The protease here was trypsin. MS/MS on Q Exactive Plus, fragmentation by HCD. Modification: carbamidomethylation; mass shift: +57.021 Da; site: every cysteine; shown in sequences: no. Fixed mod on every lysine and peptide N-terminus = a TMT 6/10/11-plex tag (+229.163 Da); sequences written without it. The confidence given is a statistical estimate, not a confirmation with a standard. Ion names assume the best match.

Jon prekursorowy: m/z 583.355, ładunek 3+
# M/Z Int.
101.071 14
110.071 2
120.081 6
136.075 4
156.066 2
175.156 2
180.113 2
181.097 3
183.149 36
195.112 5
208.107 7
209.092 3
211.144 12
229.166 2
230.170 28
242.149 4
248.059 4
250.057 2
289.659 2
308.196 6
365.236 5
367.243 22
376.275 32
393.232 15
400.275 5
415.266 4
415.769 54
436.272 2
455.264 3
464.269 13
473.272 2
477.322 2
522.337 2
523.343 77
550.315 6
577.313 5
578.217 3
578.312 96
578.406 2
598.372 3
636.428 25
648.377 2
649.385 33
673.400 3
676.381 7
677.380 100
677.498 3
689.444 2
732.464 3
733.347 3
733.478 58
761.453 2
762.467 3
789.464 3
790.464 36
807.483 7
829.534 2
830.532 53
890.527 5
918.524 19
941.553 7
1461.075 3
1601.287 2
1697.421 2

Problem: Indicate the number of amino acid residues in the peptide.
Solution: It has 11 residues.

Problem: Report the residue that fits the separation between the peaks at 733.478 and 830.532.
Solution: Observed difference: 97.054. Matching residue: proline (P). Residue mass: 97.053.

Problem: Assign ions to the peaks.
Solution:
- y1, 376.28
- y2, 523.34
- y3, 636.43
- y4, 733.48
- y4++, 367.24
- y5, 830.53
- y5++, 415.77
- b1, 393.23
- b2, 464.27
- b3, 578.31
- b4, 677.38
- b5, 790.46
- b6, 918.52
- a1, 365.24
- a2, 436.27
- a3, 550.32
- a4, 649.39
- a5, 762.47
- a6, 890.53
- PI-CO internal, 183.15
- PP internal, 195.11
- PI internal, 211.14
- IQ internal, 242.15
- PPI internal, 308.20
- PPIF internal, 455.26
- imm. Q, 101.07
- imm. F, 120.08
- imm. Y, 136.08
- intact tag, 230.17

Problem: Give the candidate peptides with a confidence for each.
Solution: YANVIQPPIFK
How sure: 99%
Other candidates: n/a

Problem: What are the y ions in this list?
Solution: y1, y2, y3, y4 and y5.